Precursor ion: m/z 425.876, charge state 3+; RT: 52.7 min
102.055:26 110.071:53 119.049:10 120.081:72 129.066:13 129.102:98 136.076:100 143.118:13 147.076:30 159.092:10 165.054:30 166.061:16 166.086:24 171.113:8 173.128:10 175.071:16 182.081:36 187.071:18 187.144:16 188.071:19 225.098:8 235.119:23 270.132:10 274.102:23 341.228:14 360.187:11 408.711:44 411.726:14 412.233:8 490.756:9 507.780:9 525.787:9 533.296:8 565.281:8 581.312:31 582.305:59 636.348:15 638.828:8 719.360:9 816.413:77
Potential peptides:
#1 SSDAVPHPRFY | firm
Calculated mass: 1274.6044 Da
Taxon: Homo sapiens
Residues the ladder does not order: D3-V5, P8-F10
Assignments:
182.08  y1
582.31  y4
719.36  y5
360.19  y5²⁺
816.41  y6
408.71  y6²⁺
175.07  b2
565.28  y4-NH3
147.08  a2
143.12  int. AV-CO
171.11  int. AV
187.07  int. DA
235.12  int. PH
274.10  int. SDA
110.07  imm H
120.08  imm F
136.08  imm Y

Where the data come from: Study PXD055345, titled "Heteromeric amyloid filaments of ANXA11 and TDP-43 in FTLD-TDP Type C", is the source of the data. In terms of species, the sample is from Homo sapiens. Experimental condition: material: prefrontal cortex, sarkosyl-insoluble filament extract; clinical group: FTLD-TDP type C; extract: sarkosyl-insoluble, chymotrypsin digest; fraction: 4. Enzyme: chymotrypsin. Instrument: Q Exactive Plus, HCD.